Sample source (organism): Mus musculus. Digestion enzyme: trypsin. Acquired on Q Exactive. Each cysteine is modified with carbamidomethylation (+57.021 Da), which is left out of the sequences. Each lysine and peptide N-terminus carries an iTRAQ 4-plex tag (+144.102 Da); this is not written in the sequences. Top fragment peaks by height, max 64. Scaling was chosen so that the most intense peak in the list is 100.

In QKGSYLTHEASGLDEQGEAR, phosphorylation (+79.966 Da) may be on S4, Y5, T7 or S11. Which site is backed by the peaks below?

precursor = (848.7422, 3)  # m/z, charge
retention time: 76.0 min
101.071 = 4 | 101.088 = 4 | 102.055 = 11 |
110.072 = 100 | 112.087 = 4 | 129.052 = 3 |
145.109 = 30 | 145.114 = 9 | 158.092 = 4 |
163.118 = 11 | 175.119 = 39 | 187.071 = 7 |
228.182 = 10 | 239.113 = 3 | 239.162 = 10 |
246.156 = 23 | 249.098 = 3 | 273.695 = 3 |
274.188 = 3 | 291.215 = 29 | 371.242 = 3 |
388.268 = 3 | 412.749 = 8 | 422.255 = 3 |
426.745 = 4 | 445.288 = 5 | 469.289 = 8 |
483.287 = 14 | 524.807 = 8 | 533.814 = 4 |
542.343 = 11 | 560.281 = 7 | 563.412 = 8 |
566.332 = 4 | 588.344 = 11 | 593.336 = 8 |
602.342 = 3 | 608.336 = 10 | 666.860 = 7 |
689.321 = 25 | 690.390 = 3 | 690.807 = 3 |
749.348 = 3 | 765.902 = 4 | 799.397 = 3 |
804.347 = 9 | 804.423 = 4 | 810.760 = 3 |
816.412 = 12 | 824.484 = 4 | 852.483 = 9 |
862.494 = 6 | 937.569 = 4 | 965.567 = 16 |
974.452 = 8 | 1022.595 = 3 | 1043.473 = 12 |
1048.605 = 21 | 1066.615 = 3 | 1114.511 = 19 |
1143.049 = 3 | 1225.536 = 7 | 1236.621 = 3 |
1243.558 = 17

It is S11, and not T7, that fits b7++ at 533.814, b9++ at 666.860 and b7+ at 1066.615. Checked against b6++ at 483.287, b5+ at 852.483 and b6+ at 965.567: S11 fits, no fit for Y5. There is a fit between b6++ at 483.287, b5+ at 852.483 and b6+ at 965.567 and S11, and none between b6++ at 483.287, b5+ at 852.483 and b6+ at 965.567 and S4. Localized to S11: QKGSYLTHEAS(+79.97)GLDEQGEAR.

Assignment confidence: 99%
Peaks accounted for: 101.071 imm(Q); 102.055 imm(E); 110.072 imm(H); 112.087 imm(R-NH3); 145.109 intact tag; 158.092 y1-NH3+; 175.119 y1+; 187.071 int GE; 239.113 int TH; 246.156 y2+; 426.745 b5++; 483.287 b6++; 524.807 b7-H2O++; 533.814 b7++; 560.281 y5+; 593.336 b8-H2O++; 602.342 b8++; 666.860 b9++; 689.321 y6+; 690.807 y13-H3PO4++; 804.347 y7+; 824.484 a5+; 852.483 b5+; 937.569 a6+; 965.567 b6+; 974.452 y9+; 1043.473 y10-H3PO4+; 1048.605 b7-H2O+; 1066.615 b7+; 1114.511 y11-H3PO4+; 1243.558 y12-H3PO4+